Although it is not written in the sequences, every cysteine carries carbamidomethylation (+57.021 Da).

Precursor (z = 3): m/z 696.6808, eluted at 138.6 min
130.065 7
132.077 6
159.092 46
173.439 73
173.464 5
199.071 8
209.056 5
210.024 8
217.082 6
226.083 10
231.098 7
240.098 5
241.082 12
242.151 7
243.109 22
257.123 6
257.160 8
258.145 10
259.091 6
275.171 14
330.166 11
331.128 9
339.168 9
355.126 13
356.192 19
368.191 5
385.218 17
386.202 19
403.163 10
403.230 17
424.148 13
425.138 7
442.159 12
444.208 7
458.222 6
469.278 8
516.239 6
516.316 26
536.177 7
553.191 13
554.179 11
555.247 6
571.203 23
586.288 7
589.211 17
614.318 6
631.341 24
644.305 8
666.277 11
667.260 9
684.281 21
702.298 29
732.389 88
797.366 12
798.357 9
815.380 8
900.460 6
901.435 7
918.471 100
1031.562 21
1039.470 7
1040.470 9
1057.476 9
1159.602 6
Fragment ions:
275.17,y2 +QK
403.23,y3 +Q
516.32,y4 +I
631.34,y5 +D
732.39,y6 +T
918.47,y7 +W
1031.56,y8 +L
1159.60,y9 +Q
259.09,b2 +EE
589.21,b5 +NSE
702.30,b6 +L
815.38,b7 +I
1057.48,b9 +NQ
257.16,y2-H2O
258.15,y2-NH3
385.22,y3-H2O
386.20,y3-NH3
614.32,y5-NH3
900.46,y7-H2O
901.44,y7-NH3
241.08,b2-H2O
355.13,b3-H2O
442.16,b4-H2O
571.20,b5-H2O
684.28,b6-H2O
797.37,b7-H2O
798.36,b7-NH3
1039.47,b9-H2O
1040.47,b9-NH3
231.10,a2
199.07,internal-SE-H2O
217.08,internal-SE
242.15,internal-QL
243.11,internal-NQ
257.12,internal-QQ
330.17,internal-SEL
331.13,internal-ENS
356.19,internal-INQ
403.16,internal-WTD
444.21,internal-NSEL
458.22,internal-TDIQ
469.28,internal-LINQ
159.09,immonium W
Ranked matches:
#1 EENSELINQLWTDIQQK (confidence 99%)
Calculated monoisotopic mass: 2087.0171 Da; Share of listed intensity explained: 76%; Bond coverage: 12 of 16; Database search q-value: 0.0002; Taxon: Mus musculus; Order not fixed by the main ion series: N3-E5, Q16-K17

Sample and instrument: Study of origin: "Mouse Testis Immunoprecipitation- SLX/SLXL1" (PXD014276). organism=Mus musculus. Experimental condition: material: testis lysate; treatment: SLX/SLXL1 antibody immunoprecipitation. Digestion protease: trypsin. For these spectra the fragmentation method was HCD.